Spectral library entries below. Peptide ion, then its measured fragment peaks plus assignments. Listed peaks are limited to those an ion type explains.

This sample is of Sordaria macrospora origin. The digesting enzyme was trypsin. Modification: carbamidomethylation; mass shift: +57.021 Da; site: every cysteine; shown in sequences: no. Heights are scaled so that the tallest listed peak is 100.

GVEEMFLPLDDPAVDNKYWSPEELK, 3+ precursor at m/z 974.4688
{211.144, 4} int LP; {241.082, 3} int EE-H2O; {251.121, 3} int MF-CO; {259.092, 14} int EE; {260.196, 7} y2;
{261.092, 4} int EM; {261.158, 3} int FL; {279.116, 5} int MF; {286.139, 8} b3; {326.171, 9} int PLD;
{356.146, 4} int PEE; {372.121, 7} int EEM-H2O; {383.192, 4} int DPAV; {389.240, 4} y3; {390.135, 10} int EEM;
{408.156, 3} int EMF; {415.181, 12} b4; {441.197, 42} int PLDD; {443.177, 3} int SPEE; {546.222, 8} b5;
{609.286, 5} int PLDDPA; {615.335, 28} y5; {625.326, 3} int PAVDNK; {665.296, 3} a6; {693.289, 10} b6;
{702.366, 22} y6; {778.376, 3} a7; {806.374, 8} b7; {888.444, 15} y7; {1051.510, 18} y8;
{1179.591, 6} y9; {1228.557, 4} b11-H2O; {1293.647, 20} y10; {1408.667, 20} y11; {1414.652, 4} b13;
{1507.741, 7} y12; {1675.827, 75} y14; {1790.860, 7} y15; {2097.997, 11} y18-H2O; {2116.026, 100} y18;
{2229.097, 20} y19
Reliability: 0.99

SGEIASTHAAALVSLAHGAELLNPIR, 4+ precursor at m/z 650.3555
{181.107, 2} int HA-CO; {185.128, 3} int IA; {187.071, 12} int GE; {195.089, 3} int HG; {201.123, 3} int SL;
{209.104, 5} int HA; {215.139, 5} int EI-CO; {243.135, 4} int EI; {246.108, 3} a3; {256.095, 3} b3-H2O;
{274.104, 73} b3; {300.155, 2} int GEI; {326.145, 5} int STH; {368.231, 3} y3-NH3; {385.256, 27} y3;
{397.182, 5} int ASTH; {440.221, 4} b5-H2O; {482.272, 3} y4-NH3; {499.300, 23} y4; {595.831, 4} y11 2+;
{612.387, 6} y5; {725.470, 8} y6; {745.422, 4} y14 2+; {854.509, 9} y7; {873.005, 4} y17 2+;
{925.534, 18} y8; {982.567, 100} y9; {996.475, 17} b11; {1119.623, 73} y10; {1190.663, 38} y11;
{1390.760, 22} y13
Reliability: 0.99